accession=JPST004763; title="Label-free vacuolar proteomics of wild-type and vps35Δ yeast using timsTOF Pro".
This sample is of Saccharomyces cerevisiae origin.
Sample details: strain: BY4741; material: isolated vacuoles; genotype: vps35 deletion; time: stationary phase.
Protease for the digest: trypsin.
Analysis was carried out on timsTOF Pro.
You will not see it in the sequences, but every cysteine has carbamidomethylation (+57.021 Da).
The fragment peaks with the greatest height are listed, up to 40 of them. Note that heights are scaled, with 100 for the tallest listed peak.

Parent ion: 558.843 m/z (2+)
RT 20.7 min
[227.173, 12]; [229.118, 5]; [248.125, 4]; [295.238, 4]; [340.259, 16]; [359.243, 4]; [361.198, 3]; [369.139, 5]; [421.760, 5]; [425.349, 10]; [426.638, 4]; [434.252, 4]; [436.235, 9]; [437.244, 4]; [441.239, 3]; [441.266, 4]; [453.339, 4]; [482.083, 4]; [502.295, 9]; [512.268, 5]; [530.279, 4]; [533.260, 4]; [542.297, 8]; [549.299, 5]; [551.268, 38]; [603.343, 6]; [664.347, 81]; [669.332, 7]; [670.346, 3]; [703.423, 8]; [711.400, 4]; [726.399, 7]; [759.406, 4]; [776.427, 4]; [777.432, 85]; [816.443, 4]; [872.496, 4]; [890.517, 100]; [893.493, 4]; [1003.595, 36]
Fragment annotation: 436.235 -> y4+, 551.268 -> y5+ +D, 664.347 -> y6+ +L, 777.432 -> y7+ +L, 890.517 -> y8+ +L, 1003.595 -> y9+ +L, 502.295 -> y9++, 227.173 -> b2+ +IL, 340.259 -> b3+ +L, 453.339 -> b4+ +L, 533.260 -> y5-H2O+, 759.406 -> y7-H2O+, 872.496 -> y8-H2O+, 437.244 -> y8-NH3++, 425.349 -> a4+, 229.118 -> internal LD
Likeliest peptide: ILLLLDSTTK
Match probability: 90%
Elemental formula: C51H93N11O16
Matched intensity: 79%
Backbone bonds with an ion: 6 of 9
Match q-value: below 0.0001
Protein match: Origin recognition complex subunit 4 (ORC4, P54791)
Position in protein: 184-193
Observed mass: 1115.671 Da
Residues the ladder does not order: S7-K10